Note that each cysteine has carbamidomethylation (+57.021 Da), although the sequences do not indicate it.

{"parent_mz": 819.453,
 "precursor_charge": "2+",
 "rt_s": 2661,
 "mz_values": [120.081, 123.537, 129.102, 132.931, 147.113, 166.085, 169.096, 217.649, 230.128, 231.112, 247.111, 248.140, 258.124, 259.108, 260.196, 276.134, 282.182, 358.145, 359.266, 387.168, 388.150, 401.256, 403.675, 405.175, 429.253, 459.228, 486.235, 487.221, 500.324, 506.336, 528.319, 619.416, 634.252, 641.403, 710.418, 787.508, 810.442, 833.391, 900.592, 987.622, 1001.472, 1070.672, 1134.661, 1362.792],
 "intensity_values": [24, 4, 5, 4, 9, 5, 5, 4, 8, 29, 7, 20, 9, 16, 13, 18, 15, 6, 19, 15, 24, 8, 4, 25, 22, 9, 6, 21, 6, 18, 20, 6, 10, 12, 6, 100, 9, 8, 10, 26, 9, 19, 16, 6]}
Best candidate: QFEVM[+15.9949]SIPALFVLK 0.99
Modifications: oxidation on M5
Chemical formula: C78H124N16O20S
Matched intensity: 81%
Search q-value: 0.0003
What each peak is: 787.508 (y7), 987.622 (y9), 405.175 (b3), 120.081 (imm F), 388.150 (b3-NH3), 429.253 (int(PALF)), 487.221 (b4-NH3), 248.140 (a2), 528.319 (int(PALFV)), 359.266 (y3), 276.134 (b2), 506.336 (y4), 259.108 (b2-NH3), 1134.661 (y10), 282.182 (int(IPA)), 387.168 (b3-H2O), 260.196 (y2), 641.403 (int(PALFVL)), 634.252 (b5-NH3), 900.592 (y8), 147.113 (y1), 258.124 (b2-H2O), 1001.472 (b9-H2O), 810.442 (precursor-H2O 2+), 833.391 (b7-H2O), 247.111 (int(VM[+15.9949])), 619.416 (y5), 486.235 (b4-H2O), 169.096 (int(PA)), 129.102 (y1-H2O)

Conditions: Proteins were cut into peptides with trypsin. Instrument and fragmentation method: Q Exactive HF, HCD.